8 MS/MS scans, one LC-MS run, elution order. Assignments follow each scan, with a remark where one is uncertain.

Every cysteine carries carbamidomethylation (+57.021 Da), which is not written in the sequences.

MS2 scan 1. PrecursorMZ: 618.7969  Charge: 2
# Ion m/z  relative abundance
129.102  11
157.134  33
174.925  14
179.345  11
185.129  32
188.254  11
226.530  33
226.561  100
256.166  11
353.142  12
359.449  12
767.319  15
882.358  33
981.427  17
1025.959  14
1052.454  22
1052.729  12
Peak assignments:
767.319  y6
882.358  y7 +D
981.427  y8 +V
1052.454  y9 +A
185.129  b2 +AL
256.166  b3 +A
157.134  a2
Putative peptide: ALAVDDANYER (fairly high, 90%)

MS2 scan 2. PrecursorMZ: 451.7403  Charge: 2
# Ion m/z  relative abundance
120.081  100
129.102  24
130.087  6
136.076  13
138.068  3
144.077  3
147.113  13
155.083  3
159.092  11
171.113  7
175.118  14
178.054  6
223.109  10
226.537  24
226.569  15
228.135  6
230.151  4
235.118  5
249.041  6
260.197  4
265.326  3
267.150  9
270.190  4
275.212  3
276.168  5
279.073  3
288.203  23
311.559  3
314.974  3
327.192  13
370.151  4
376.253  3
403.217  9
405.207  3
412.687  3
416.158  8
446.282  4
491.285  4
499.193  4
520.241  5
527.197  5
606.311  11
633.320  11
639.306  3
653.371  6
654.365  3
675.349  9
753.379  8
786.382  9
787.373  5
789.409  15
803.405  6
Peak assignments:
147.113  y1 +K
260.197  y2 +L
446.282  y3 +W
675.349  y5 +ND
803.405  y6 +Q
228.135  b2 +VQ
129.102  y1-H2O
130.087  y1-NH3
786.382  y6-NH3
159.092  Imm-W
Putative peptide: VQNDWLK (fairly high, 90%)

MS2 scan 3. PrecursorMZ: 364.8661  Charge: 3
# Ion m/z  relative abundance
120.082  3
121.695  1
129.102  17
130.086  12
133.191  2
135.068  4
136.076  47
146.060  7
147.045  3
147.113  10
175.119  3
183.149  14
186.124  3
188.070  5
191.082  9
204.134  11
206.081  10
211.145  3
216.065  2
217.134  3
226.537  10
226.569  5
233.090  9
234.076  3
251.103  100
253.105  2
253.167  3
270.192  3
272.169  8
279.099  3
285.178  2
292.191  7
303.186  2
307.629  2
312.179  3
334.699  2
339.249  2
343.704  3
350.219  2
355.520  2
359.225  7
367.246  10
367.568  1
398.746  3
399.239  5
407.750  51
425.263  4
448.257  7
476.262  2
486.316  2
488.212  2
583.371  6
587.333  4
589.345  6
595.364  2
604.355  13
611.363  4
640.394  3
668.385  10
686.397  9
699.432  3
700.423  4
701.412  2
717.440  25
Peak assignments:
147.113  y1 +K
204.134  y2 +G
448.257  y4 +PF
604.355  y5 +R
717.440  y6 +L
359.225  y6++
407.750  y7++ +P
272.169  y7+++
279.099  b2 +DY
129.102  y1-H2O
130.086  y1-NH3
186.124  y2-H2O
587.333  y5-NH3
399.239  y7-NH3++
251.103  a2
183.149  int PL-CO
211.145  int PL
270.192  int LR
367.246  int PLR
611.363  int PLRPF
668.385  int PLRPFG
120.082  Imm-F
136.076  Imm-Y
Putative peptide: DYPLRPFGK (high, 99%)

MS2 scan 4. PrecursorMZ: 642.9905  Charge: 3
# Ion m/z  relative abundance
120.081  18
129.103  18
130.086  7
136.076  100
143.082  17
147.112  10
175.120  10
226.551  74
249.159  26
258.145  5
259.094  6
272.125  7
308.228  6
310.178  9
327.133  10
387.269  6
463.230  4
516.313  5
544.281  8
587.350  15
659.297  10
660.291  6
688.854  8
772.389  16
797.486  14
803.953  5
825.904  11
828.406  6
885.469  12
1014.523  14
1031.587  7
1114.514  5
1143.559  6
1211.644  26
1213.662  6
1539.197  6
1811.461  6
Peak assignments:
175.120  y1 +R
387.269  y3 +LV
516.313  y4 +E
587.350  y5 +A
797.486  y7 +PI
1211.644  y11
825.904  y15++
249.159  a2
136.076  Imm-Y
Putative peptide: YLTNSHPSDDPIAELVR (fairly high, 90%)

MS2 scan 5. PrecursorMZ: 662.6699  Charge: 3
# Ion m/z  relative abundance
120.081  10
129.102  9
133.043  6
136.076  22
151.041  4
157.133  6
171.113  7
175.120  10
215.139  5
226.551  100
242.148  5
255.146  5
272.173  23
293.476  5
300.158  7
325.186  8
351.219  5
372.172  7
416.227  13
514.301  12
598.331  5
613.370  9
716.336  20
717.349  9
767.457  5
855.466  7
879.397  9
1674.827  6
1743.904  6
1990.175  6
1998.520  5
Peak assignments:
175.120  y1 +R
272.173  y2 +P
514.301  y4 +LE
613.370  y5 +V
855.466  y7 +NQ
215.139  b2 +IT
255.146  y2-NH3
325.186  b3-H2O
300.158  int ADI
133.043  Imm-C(cam)
Putative peptide: ITQLEADISCNQVLEPR (fairly high, 90%)

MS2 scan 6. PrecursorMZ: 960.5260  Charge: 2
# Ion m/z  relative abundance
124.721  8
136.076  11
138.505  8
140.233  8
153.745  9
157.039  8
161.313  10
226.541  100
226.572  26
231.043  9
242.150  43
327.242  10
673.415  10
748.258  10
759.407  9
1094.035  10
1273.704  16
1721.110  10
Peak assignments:
673.415  y6
1273.704  y12
242.150  b3 +IGA
136.076  Imm-Y
Putative peptide: IGAIYEGTSNIQLQTIAK (low, 60%)

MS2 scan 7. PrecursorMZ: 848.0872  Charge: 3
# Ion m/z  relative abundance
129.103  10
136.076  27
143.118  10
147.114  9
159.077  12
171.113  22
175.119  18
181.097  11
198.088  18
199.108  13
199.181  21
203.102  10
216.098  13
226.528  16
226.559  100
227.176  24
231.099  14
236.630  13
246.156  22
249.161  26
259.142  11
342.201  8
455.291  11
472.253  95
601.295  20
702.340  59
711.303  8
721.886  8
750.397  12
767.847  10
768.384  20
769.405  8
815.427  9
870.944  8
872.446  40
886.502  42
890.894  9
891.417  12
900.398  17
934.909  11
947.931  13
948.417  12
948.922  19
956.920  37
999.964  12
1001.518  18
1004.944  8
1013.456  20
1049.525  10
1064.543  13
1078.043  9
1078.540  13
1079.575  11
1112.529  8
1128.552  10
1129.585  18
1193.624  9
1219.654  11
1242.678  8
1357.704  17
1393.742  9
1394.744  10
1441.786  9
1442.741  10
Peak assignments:
147.114  y1 +K
1064.543  y10
1442.741  y14
870.944  y17++ +QAV
1049.525  y20++ +DEI
1078.043  y21++ +G
1128.552  y22++ +T
159.077  b2 +AS
216.098  b3 +G
947.931  b20++
129.103  y1-H2O
198.088  b3-H2O
1078.540  y21++ isotope
Putative peptide: ASGATGDEIQAVAGHLADTESMVALK (fairly high, 90%)
Apparently also in the isolation window: LILDLQDPSQLTNVK/2 at m/z 848.98, with b2 227.176, y8 886.502, y10 1129.585, y11 1242.678, y12 1357.704

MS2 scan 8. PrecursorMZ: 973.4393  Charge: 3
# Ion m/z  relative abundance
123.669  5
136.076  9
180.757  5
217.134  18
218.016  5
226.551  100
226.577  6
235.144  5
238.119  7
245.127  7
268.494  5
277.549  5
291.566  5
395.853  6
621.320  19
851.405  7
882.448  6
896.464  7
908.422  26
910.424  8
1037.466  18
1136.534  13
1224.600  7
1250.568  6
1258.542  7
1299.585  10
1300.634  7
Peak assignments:
621.320  y5
851.405  y7 +TE
908.422  y8 +G
1037.466  y9 +E
1136.534  y10 +V
1299.585  y11 +Y
1258.542  y21++
238.119  b3-H2O
136.076  Imm-Y
Putative peptide: ASPFPEDDKMWTDVYVEGTEPAFMR (fairly high, 90%)

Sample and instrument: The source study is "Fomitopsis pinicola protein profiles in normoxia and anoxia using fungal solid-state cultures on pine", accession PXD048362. The biological source of the sample is Fomitopsis pinicola. Peptides were produced with trypsin as the protease. The instrument was Orbitrap Exploris 480.